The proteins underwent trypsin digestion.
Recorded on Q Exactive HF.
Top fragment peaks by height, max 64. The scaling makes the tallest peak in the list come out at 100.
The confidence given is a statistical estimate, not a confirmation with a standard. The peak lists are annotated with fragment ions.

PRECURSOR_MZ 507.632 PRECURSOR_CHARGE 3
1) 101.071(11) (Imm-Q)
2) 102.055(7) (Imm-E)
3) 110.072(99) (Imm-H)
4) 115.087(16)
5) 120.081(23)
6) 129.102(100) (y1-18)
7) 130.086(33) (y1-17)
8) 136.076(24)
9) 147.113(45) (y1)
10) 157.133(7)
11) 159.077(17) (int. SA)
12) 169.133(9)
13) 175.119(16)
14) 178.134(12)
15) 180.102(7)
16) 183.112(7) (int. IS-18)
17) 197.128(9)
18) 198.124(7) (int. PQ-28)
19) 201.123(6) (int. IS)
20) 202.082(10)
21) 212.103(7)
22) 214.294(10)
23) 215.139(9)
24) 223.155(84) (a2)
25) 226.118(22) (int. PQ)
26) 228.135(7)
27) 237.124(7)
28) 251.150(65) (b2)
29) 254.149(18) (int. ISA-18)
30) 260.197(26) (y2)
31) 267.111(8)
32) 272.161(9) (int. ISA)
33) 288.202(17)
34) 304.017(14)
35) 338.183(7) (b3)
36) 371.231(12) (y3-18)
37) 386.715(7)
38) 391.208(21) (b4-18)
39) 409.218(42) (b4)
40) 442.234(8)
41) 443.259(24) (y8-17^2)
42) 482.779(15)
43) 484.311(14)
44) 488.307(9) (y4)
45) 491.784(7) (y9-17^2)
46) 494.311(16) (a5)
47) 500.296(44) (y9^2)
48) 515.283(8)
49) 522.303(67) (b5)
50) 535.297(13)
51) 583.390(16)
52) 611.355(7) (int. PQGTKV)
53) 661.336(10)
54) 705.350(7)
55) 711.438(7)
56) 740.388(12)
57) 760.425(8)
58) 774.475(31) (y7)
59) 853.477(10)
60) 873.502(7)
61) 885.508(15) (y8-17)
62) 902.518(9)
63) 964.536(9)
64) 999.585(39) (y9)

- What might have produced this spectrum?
  HISALPQGTKVELK
Confidence in the match: 99%
Lower-ranked matches: none

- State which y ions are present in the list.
  y1, y2, y4, y7 and y9.

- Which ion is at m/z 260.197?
  The signal at m/z 260.197 corresponds to y2, namely the last 2 residues (LK), charge 1+.

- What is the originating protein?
  Alanine racemase (alr, A0AAI8MM33), residues 102 to 115.